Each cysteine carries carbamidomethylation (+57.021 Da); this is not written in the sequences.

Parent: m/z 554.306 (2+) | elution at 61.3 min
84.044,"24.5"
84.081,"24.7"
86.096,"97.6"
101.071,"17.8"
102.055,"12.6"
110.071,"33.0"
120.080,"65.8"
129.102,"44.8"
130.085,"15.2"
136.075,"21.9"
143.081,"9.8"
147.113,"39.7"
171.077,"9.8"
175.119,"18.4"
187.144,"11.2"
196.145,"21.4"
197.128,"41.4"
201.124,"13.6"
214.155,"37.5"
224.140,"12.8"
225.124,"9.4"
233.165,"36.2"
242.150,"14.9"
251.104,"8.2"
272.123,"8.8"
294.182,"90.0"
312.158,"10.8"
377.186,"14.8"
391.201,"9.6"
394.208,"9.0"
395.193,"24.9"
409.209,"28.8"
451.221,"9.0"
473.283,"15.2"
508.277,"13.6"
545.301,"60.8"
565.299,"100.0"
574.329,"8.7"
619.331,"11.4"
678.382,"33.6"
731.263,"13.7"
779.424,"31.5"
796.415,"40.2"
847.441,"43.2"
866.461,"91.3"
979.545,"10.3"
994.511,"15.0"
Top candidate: QLSTIGVDFK (almost certain)
Modifications: none
Molecular formula: C50H82N12O16
Bonds covered: 9 of 9
Taxon: Toxoplasma gondii
Peak identities: 84.044 Q-NH3 immonium, 84.081 K-NH3 immonium, 86.096 L/I immonium, 101.071 a1, 120.080 F immonium, 129.102 y1-H2O, 130.085 y1-NH3, 147.113 y1, 201.124 int LS, 214.155 a2, 224.140 b2-H2O, 225.124 b2-NH3, 242.150 b2, 272.123 int GVD, 294.182 y2, 312.158 b3-NH3, 391.201 y3-H2O, 409.209 y3, 508.277 y4, 545.301 parent-H2O^2+, 565.299 y5, 678.382 y6, 779.424 y7, 796.415 b8-H2O, 866.461 y8, 979.545 y9

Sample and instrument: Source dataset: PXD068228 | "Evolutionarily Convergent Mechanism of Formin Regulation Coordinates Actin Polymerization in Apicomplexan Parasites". The specimen is from Toxoplasma gondii ME49. The sample: strain: ME49; extract: in-gel tryptic digest. Enzymatic digestion was performed using trypsin. The instrument was Orbitrap Eclipse.